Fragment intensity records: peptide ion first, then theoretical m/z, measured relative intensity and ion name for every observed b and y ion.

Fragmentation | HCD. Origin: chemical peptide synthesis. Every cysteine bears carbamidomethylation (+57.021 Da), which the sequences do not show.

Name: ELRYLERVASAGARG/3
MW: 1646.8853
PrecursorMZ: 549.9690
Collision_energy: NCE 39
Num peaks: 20
243.134 9 b2
303.178 9 y3
360.199 26 y4
399.235 24 b3
422.741 53 y9(2+)
431.236 36 y5
480.767 47 b7(2+)
487.262 46 y10(2+)
518.268 89 y6
543.804 62 y11(2+)
562.298 16 b4
589.305 96 y7
609.336 9 b10(2+)
625.336 100 y12(2+)
644.854 14 b11(2+)
673.365 61 b12(2+)
675.382 19 b5
688.374 58 y8
708.883 30 b13(2+)
804.425 30 b6

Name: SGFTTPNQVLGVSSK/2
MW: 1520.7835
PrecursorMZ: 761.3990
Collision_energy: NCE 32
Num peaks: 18
145.061 2 b2
147.113 5 y1
234.145 6 y2
292.129 16 b3
321.177 25 y3
393.177 8 b4
420.245 4 y4
477.267 27 y5
494.225 4 b5
514.790 24 y10(2+)
565.314 7 y11(2+)
590.351 25 y6
689.419 10 y7
817.478 6 y8
931.521 8 y9
1028.573 100 y10
1129.621 17 y11
1230.669 10 y12

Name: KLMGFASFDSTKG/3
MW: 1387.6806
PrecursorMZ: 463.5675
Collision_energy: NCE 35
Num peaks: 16
204.134 61 y2
242.186 6 b2
305.182 26 y3
327.658 9 y6(2+)
368.197 1 b7(2+)
371.174 1 y7(2+)
373.227 9 b3
392.214 58 y4
430.248 26 b4
507.241 100 y5
577.317 57 b5
648.354 30 b6
654.309 27 y6
735.386 17 b7
741.341 19 y7
812.378 4 y8

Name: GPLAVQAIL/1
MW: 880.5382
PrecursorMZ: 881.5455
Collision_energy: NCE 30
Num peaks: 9
155.081 15 b2
245.186 12 y2
268.166 54 b3
339.203 100 b4
438.271 81 b5
444.282 14 y4
566.330 33 b6
637.367 78 b7
750.451 42 b8

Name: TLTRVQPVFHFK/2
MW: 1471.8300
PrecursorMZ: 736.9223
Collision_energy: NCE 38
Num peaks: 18
147.113 30 y1
215.139 10 b2
294.181 38 y2
350.211 11 b6(2+)
398.737 17 b7(2+)
431.240 21 y3
448.272 5 b8(2+)
472.288 11 b4
521.806 3 b9(2+)
571.356 7 b5
578.309 9 y4
590.335 8 b10(2+)
699.415 39 b6
774.430 7 y6
895.536 46 b8
1001.557 2 y8
1042.604 100 b9
1179.663 13 b10

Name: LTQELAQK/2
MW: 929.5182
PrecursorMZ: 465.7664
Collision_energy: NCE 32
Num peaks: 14
147.113 28 y1
215.139 56 b2
230.150 2 y4(2+)
275.171 37 y2
343.198 3 b3
346.208 76 y3
358.701 8 y6(2+)
409.224 15 y7(2+)
459.293 59 y4
472.240 14 b4
585.324 1 b5
588.335 79 y5
716.394 100 y6
817.441 94 y7

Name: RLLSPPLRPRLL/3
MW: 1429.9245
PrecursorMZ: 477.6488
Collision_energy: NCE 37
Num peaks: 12
132.102 36 y1
270.192 17 b2
383.277 18 b3
384.266 5 y6(2+)
467.303 8 b8(2+)
470.309 100 b4
481.319 16 y8(2+)
498.340 35 y4
515.830 5 b9(2+)
524.835 26 y9(2+)
581.377 36 y10(2+)
637.919 27 y11(2+)